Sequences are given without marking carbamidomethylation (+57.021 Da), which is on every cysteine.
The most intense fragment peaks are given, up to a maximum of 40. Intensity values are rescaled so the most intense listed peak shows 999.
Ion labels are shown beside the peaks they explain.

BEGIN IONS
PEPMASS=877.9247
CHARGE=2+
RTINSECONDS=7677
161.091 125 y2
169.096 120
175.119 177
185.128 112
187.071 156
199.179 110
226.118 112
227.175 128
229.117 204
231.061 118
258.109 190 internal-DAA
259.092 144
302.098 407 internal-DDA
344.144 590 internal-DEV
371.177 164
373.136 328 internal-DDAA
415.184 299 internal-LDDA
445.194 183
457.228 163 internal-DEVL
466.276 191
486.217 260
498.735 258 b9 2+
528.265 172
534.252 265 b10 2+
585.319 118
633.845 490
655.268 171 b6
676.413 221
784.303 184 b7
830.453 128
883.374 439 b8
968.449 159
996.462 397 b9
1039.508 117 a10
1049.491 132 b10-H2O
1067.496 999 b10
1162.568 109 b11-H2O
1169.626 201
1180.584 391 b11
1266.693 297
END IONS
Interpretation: [Gln->pyro-Glu]-QNEGKDEVLAILDDAAA - highly likely
Chemical formula: C74H119N19O30; Theoretical neutral mass: 1753.8370 Da; Precursor error: -1.2 ppm; Protein match: Lipopolysaccharide assembly protein A domain-containing protein (SPO0805, Q5LV97); Residues: 102-118; Organism: Ruegeria pomeroyi; Observed mass: 1753.835 Da; Residues whose order the peaks leave open: Q1-D6, L12-A15

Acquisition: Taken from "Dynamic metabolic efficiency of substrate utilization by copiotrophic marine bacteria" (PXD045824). The study's record names Alteromonas macleodii and Ruegeria pomeroyi DSS-3. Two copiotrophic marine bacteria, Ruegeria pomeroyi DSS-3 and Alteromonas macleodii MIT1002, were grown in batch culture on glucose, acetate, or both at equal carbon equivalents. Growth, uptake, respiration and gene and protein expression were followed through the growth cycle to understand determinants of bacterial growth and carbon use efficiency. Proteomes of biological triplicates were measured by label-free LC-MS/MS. Recorded for this sample: strain: DSS-3; material: cells; medium: acetate. Protein digestion was performed with trypsin. Acquisition instrument: Orbitrap Fusion.